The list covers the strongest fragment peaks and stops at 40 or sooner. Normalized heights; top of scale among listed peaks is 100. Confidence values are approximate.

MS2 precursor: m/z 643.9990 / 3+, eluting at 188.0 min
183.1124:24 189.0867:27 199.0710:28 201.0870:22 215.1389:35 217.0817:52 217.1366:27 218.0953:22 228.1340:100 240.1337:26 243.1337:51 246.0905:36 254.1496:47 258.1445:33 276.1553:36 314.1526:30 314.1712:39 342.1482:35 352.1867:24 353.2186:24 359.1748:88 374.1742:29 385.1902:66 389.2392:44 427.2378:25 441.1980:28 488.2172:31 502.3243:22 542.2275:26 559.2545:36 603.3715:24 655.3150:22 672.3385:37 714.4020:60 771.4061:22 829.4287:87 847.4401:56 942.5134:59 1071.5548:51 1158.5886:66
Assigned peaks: none made
Top candidate: unassigned

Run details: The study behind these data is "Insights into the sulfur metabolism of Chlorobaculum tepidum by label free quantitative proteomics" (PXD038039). Species sampled: Chlorobaculum tepidum TLS. Sample conditions: material: whole cell lysate; time: 20 hours post incubation. Enzyme used for proteolysis: trypsin. Fragmentation mode: HCD.